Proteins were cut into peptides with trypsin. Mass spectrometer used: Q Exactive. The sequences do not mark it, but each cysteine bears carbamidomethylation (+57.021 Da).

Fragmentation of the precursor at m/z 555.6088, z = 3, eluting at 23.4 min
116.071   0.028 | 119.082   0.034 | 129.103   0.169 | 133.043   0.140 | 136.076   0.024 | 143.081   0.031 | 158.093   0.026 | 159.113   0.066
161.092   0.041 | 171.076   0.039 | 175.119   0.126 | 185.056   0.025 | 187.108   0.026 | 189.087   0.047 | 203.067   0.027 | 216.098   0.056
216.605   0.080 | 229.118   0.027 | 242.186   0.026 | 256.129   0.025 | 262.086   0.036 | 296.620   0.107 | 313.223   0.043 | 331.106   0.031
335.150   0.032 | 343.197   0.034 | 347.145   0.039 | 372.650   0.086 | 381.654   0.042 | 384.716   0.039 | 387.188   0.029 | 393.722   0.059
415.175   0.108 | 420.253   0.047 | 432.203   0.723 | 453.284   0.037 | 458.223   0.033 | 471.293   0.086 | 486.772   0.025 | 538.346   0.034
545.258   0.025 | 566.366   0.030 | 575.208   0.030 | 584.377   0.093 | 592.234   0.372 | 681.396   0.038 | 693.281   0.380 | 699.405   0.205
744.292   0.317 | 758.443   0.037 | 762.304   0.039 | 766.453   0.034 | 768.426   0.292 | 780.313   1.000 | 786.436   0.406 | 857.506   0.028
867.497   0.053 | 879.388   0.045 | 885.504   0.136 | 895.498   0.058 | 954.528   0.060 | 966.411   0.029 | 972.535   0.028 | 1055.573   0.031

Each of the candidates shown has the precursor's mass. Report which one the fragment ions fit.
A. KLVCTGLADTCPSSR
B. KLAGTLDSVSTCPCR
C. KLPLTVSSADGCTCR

Option B. Tally of matched b and y ions: 2 for A, 21 for B and 3 for C.

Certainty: secure
Identified fragments: 780.313 (y6+), 432.203 (y3+), 786.436 (b8+), 693.281 (y5+), 592.234 (y4+), 768.426 (b8-H2O+), 699.405 (b7+), 133.043 (immonium C(cam)), 885.504 (b9+), 175.119 (y1+), 415.175 (y3-NH3+), 296.620 (y4++), 584.377 (b6+), 471.293 (b5+), 216.605 (y3++), 159.113 (int. SV-CO), 954.528 (b10-H2O+), 393.722 (b8++), 867.497 (b9-H2O+), 189.087 (int. ST), 879.388 (y7+), 313.223 (b3+), 381.654 (y6-H2O++), 161.092 (int. ST-CO), 171.076 (int. ST-H2O), 762.304 (y6-H2O+), 384.716 (b8-H2O++), 347.145 (y5++), 681.396 (b7-H2O+), 758.443 (a8+), 453.284 (b5-H2O+), 262.086 (int. TC), 343.197 (int. LAGT), 335.150 (y2+), 1055.573 (b11-H2O+), 566.366 (b6-H2O+), 575.208 (y4-NH3+), 966.411 (y8+), 387.188 (int. GTLD), 972.535 (b10+), 857.506 (a9+), 229.118 (int. LD), 203.067 (int. DS), 187.108 (int. SV), 158.093 (y1-NH3+), 242.186 (b2+), 185.056 (int. DS-H2O), 486.772 (b10++)